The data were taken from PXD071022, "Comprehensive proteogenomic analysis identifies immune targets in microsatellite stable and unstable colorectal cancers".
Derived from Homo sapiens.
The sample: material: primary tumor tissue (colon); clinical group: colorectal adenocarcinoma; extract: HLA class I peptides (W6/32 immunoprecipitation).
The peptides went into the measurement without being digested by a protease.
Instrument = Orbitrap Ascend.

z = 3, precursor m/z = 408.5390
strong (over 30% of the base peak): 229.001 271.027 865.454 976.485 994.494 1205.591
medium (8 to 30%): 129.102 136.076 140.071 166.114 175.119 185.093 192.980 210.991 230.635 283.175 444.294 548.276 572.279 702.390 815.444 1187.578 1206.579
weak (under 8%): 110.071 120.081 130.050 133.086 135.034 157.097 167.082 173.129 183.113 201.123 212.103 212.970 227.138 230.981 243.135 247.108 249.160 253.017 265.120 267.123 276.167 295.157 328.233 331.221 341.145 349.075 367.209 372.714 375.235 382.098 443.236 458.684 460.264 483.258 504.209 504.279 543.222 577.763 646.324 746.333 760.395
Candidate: QTEYLEERR
Posterior probability: 99%
Could also be: none found
Modified residues: none; Elemental formula: C51H82N16O19; Error: +0.8 ppm; Intensity explained: 37%; Bonds covered: 8 of 8; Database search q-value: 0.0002; Observed mass: 1222.595 Da
Fragment matches:
- y1, 175.119
- y2, 331.221
- y2^2, 166.114
- y3, 460.264
- y3^2, 230.635
- y4^2, 295.157
- y5, 702.390
- y6, 865.454
- y7, 994.494
- y8^2, 548.276
- y3-NH3, 443.236
- y4-NH3, 572.279
- y7-H2O, 976.485
- b2-H2O, 212.103
- b3-H2O, 341.145
- b4-H2O, 504.209
- b6-H2O, 746.333
- immonium Y, 136.076